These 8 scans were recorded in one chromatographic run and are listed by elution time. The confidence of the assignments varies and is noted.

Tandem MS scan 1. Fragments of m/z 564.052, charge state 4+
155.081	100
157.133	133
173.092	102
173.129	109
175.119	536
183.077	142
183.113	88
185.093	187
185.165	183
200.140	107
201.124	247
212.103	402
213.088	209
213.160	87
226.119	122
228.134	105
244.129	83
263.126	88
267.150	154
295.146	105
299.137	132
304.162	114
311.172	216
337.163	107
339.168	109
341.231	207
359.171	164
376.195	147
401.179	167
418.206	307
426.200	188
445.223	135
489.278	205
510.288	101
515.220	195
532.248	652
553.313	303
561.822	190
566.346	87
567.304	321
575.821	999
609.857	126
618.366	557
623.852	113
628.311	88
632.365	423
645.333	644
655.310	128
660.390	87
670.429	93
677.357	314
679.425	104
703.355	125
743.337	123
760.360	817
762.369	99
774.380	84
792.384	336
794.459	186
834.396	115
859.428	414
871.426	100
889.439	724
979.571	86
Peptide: ALRPQIDK[+57.0215]GNIMVDLNNER (70%)
Interpreted peaks:
575.821: b10++
760.360: y6
532.248: y4
645.333: y5
175.119: y1
632.365: b11++
859.428: y7
567.304: b10-NH3++
418.206: y3
341.231: b3
515.220: y4-NH3
794.459: b7
401.179: y3-NH3
157.133: a2
743.337: y6-NH3
226.119: PQ internal
304.162: y2
623.852: b11-NH3++
200.140: NI-CO internal
228.134: NI internal
679.425: b6
510.288: b9-NH3++
628.311: y5-NH3
566.346: b5
979.571: b8

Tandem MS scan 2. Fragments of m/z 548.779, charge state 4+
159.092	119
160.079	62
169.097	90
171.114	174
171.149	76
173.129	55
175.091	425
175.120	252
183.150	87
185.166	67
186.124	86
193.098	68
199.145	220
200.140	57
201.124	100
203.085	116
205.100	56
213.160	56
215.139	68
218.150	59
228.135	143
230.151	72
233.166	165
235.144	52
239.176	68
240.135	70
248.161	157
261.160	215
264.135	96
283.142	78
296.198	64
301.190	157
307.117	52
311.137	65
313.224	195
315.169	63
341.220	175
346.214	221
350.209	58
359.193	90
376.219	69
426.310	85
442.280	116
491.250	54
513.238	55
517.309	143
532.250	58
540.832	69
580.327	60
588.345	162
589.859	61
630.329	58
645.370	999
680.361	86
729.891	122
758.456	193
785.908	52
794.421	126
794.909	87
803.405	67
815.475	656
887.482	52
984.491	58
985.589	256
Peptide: AMTN[+0.9840]GKEVGLRLEWNDQTK isolated at M+1 (85%)
Interpreted peaks:
175.091: a2
248.161: y2
794.421: y13++
729.891: y12++
159.092: imm W
203.085: b2
359.193: y3-NH3
680.361: y11++
230.151: y2-H2O
376.219: y3
984.491: b10-H2O
491.250: y4
785.908: y13-NH3++

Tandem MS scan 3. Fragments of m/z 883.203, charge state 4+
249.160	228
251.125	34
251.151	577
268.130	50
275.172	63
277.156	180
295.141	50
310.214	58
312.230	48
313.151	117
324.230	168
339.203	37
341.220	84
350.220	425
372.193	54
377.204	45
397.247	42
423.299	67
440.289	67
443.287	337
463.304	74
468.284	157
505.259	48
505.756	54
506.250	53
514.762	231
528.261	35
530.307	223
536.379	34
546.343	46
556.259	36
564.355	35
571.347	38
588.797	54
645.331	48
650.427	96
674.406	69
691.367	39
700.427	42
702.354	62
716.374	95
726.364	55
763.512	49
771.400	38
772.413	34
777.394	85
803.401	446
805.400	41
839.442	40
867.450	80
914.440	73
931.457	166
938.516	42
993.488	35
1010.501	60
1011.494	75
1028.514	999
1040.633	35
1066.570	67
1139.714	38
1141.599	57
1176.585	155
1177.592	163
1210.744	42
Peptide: LHVLTQGKDGIFM[+15.9949]SWKDQQSALPQSADNQLR isolated at M+2 (85%)
Interpreted peaks:
1028.514: y9
251.151: b2
803.401: y7
350.220: b3
514.762: y9++
530.307: y4
931.457: y8
313.151: PQS internal
716.374: y6
1011.494: y9-NH3
463.304: b4
914.440: y8-NH3
674.406: b6-H2O
1010.501: y9-H2O
1141.599: y10
505.756: y9-H2O++
506.250: y9-NH3++
295.141: PQS-H2O internal
645.331: y5
546.343: b5-H2O
339.203: LPQ internal
564.355: b5
772.413: b14++

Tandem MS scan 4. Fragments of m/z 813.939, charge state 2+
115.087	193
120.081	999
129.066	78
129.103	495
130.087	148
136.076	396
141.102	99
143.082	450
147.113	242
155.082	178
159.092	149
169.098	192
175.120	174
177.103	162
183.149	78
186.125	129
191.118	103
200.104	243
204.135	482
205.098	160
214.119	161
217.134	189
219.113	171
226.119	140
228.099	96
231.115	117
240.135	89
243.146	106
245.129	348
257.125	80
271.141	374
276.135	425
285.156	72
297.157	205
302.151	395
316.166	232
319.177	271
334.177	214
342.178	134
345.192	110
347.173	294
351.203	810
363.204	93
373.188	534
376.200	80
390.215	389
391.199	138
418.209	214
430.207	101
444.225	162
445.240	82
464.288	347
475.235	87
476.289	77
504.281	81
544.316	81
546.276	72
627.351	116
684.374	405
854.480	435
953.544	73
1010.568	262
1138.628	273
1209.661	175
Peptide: AAAGFAGAGVGIGYIFGK (99%)
Interpreted peaks:
120.081: imm F
351.203: y3
129.103: y1-H2O
204.135: y2
143.082: b2
854.480: y8
276.135: AGF internal
684.374: y6
136.076: imm Y
390.215: a5
271.141: b4
464.288: y4
347.173: AAGF internal
1138.628: y12
1010.568: y10
200.104: AAG internal
147.113: y1
334.177: y3-NH3
418.209: b5
115.087: a2
1209.661: y13
219.113: FA internal
177.103: GF-CO internal
214.119: b3
205.098: GF internal
130.087: y1-NH3
391.199: GIGY internal
186.125: a3
627.351: y5
243.146: a4
191.118: FA-CO internal
257.125: AGAG internal
129.066: AG internal
953.544: y9
285.156: GAGV internal

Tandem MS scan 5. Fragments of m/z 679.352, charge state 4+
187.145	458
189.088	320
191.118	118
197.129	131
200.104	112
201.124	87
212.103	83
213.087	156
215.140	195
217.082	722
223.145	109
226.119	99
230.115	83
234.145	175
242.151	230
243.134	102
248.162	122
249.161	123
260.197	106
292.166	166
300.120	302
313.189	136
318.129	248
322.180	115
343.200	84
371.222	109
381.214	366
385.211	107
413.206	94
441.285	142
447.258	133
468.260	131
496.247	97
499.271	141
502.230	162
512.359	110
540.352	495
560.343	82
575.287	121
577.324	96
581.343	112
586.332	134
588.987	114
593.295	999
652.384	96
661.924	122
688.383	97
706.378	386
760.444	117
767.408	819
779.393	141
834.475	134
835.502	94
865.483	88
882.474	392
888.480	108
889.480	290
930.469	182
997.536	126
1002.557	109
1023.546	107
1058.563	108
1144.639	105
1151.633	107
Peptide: TDTLQYLDPRDVIADYKLPDFSK isolated at M+1 (90%)
Interpreted peaks:
593.295: y5
217.082: b2
882.474: y15++
706.378: y6
381.214: y3
189.088: a2
300.120: b3-H2O
318.129: b3
234.145: y2
499.271: y8++
834.475: y7
468.260: PRDV internal
997.536: y8
575.287: y5-H2O
581.343: PRDVI internal
652.384: PRDVIA internal
413.206: b4-H2O
343.200: TLQ internal

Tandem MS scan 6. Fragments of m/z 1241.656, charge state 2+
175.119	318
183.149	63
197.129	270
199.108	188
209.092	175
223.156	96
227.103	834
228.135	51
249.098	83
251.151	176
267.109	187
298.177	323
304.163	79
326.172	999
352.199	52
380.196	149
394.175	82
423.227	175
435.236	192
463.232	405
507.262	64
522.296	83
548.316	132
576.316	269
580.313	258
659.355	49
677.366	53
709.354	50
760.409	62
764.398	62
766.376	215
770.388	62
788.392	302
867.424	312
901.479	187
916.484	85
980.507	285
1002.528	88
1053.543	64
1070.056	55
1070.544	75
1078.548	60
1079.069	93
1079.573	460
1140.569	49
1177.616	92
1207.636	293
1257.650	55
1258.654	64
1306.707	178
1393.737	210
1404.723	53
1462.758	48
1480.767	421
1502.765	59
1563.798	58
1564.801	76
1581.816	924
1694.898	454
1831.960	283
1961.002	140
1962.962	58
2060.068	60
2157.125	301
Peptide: [+27.9949]-TPVPVEHLTSSVQVITGEYIER (90%)
Interpreted peaks:
326.172: b3
1581.816: y14
227.103: b2
1079.573: y9
1694.898: y15
1480.767: y13
463.232: PVEH internal
298.177: a3
175.119: y1
867.424: y7
788.392: b7
2157.125: y19
1207.636: y10
980.507: y8
1831.960: y16
197.129: PV internal
576.316: PVEHL internal
580.313: y4
766.376: y6
1393.737: y12
199.108: a2
267.109: EH internal
901.479: b8
1306.707: y11
251.151: HL internal
423.227: b4
209.092: b2-H2O
380.196: EHL internal
1961.002: y17
223.156: HL-CO internal
1079.069: y19++
1002.528: b9
916.484: y16++
249.098: EH-H2O internal
522.296: b5
304.163: y2
1564.801: y14-NH3
1070.544: y19-NH3++
1258.654: b12-H2O iso1
770.388: b7-H2O
2060.068: y18
1563.798: y14-H2O
1257.650: b12-H2O
1070.056: y19-H2O++
677.366: PVEHLT internal
352.199: HLT internal
228.135: VQ internal
709.354: y5
659.355: PVPVEH internal
1462.758: y13-H2O

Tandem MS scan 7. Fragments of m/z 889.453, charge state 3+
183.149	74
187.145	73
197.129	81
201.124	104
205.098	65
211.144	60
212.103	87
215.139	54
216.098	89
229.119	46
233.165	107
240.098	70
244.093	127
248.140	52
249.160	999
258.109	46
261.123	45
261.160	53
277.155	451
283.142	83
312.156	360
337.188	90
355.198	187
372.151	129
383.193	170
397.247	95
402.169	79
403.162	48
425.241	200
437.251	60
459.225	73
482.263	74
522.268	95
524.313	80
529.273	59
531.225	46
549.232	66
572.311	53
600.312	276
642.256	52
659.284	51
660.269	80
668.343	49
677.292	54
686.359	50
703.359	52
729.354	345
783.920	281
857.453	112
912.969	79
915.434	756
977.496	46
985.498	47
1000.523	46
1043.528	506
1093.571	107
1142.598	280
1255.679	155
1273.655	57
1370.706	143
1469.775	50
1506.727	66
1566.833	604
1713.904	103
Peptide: YLFGTNEQFPVDIVKWEAD[-18.0106]GSIR (75%); YLFGTNEQFPVDIVKWEADGS[-18.0106]IR (10%)
Too few site-determining ions to place the modification firmly.
Interpreted peaks, taking the likeliest candidate:
249.160: a2
915.434: y8
1566.833: y14
1043.528: y9
277.155: b2
312.156: PVD internal
729.354: y7
783.920: y14++
1142.598: y10
600.312: y6
425.241: PVDI internal
1255.679: y11
1370.706: y12
372.151: NEQ internal
244.093: NE internal
857.453: y15++
233.165: LF-CO internal
201.124: SI internal
1713.904: y15
522.268: y9++
216.098: TN internal
197.129: PV internal
524.313: PVDIV internal
912.969: y16-NH3++
459.225: FPVD internal
240.098: EQ-H2O internal
1506.727: b13-H2O
205.098: FG internal
529.273: y5
261.160: LF internal
1469.775: y13
258.109: EQ internal
977.496: y17-NH3++
229.119: DI internal

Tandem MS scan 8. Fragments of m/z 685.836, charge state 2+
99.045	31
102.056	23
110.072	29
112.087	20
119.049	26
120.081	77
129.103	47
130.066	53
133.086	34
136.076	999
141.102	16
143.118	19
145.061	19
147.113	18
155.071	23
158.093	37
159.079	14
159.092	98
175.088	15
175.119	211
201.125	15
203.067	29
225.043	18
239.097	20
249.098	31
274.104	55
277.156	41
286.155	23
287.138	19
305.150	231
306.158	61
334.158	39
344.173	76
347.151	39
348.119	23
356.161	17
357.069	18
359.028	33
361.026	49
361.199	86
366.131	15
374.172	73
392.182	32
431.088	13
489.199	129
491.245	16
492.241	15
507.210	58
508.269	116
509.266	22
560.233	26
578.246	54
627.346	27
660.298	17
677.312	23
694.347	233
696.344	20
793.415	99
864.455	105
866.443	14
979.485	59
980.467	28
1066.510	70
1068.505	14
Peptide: [+27.9949]-LYSDAVWFWR (85%)
Interpreted peaks:
136.076: imm Y
694.347: y4
305.150: b2
175.119: y1
489.199: b4-H2O
508.269: y3
864.455: y6
793.415: y5
159.092: imm W
361.199: y2
120.081: imm F
344.173: y2-NH3
374.172: b3-H2O
1066.510: y8
306.158: WF-CO internal
979.485: y7
507.210: b4
274.104: SDA internal
578.246: b5
277.156: a2
334.158: WF internal
158.093: y1-NH3
392.182: b3
203.067: SD internal
560.233: b5-H2O
348.119: YSD-H2O internal
286.155: VW internal
677.312: b6
112.087: imm R-NH3
287.138: b2-H2O
491.245: y3-NH3
366.131: YSD internal

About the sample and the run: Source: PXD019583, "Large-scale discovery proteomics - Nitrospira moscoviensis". Sample from Nitrospira moscoviensis. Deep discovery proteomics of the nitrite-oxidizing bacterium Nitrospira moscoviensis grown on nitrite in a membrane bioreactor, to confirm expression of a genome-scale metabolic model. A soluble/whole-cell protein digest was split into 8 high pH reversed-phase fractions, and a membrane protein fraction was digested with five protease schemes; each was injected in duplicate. For digestion, trypsin was used. Run on Q Exactive.